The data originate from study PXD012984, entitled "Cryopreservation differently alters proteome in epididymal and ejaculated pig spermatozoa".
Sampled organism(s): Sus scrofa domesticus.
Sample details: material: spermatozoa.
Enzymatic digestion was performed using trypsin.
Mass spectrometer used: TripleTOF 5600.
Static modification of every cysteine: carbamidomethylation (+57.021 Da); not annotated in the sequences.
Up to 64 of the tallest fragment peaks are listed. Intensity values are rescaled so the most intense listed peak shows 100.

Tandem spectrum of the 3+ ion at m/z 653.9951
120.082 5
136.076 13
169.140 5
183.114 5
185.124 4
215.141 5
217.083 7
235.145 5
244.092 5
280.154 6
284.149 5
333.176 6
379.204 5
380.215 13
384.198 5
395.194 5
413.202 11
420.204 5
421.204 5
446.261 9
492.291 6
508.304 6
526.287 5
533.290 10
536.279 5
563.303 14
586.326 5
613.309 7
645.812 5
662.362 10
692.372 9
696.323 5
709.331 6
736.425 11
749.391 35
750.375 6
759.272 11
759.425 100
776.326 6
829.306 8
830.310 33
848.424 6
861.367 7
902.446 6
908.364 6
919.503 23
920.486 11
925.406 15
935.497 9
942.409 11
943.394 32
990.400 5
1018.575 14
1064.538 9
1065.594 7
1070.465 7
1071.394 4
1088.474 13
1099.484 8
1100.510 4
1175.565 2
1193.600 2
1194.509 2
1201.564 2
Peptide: INFGTYDNYIPVSELSK (confidence 90%)
PTMs: none
Molecular formula: C90H134N20O29
Calculated monoisotopic mass: 1958.9626 Da
Error: +0.5 ppm
Matched intensity: 34%
Cleavages seen: 6 of 16
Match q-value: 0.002
Protein's organism: Sus scrofa
Identified fragments: imm. F (120.082); imm. Y (136.076); y(7)++ (380.215); int PVSE (413.202); int PVSEL (526.287); y(5) (563.303); y(6) (662.362); b(6) (696.323); y(7) (759.425); b(8)-NH3 (908.364); b(8) (925.406); b(9)-H2O (1070.465); b(9) (1088.474); b(10) (1201.564)